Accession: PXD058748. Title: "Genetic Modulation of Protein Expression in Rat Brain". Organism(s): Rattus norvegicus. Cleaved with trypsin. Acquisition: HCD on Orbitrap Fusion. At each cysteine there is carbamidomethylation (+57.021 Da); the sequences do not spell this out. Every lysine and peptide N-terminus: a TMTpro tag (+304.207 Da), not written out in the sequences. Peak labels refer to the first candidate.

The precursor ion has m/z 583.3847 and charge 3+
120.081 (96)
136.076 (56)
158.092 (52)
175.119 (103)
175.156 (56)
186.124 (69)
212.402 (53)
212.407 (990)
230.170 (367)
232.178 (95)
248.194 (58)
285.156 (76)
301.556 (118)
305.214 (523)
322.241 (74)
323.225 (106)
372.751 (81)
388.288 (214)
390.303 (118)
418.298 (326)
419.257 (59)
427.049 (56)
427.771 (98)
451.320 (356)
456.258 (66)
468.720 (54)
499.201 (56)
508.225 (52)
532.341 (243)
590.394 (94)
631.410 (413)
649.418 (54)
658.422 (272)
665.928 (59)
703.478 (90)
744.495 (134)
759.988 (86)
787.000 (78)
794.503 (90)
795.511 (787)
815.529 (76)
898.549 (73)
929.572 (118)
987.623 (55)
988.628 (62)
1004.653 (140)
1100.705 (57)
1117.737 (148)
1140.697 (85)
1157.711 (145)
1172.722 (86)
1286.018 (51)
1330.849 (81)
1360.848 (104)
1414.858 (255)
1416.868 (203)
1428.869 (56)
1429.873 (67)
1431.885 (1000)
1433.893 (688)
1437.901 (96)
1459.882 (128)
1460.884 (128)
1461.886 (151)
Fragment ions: ANV internal = 285.156; tag ion = 305.214; a1 = 390.303; b1 = 418.298; y1 = 451.320; b2 = 532.341; y2-17 = 590.394; b3 = 631.410; b9(2+) = 649.418; y9(2+) = 665.928; y3-17 = 703.478; b4 = 744.495; b5 = 815.529; b6 = 929.572; y6-17 = 987.623; y6-17+i = 988.628; y6 = 1004.653; y7-17 = 1100.705; y7 = 1117.737; y9 = 1330.849
Peptide candidates:
#1 LNVLANVIRK - firm, 99%
Mods: only the fixed ones
Elemental formula: C67[13C]14H144N18[15N]4O19
Calculated mass: 1747.1329 Da
Error: -0.4 ppm
Cleavages seen: 7 of 9
Observed mass: 1747.132 Da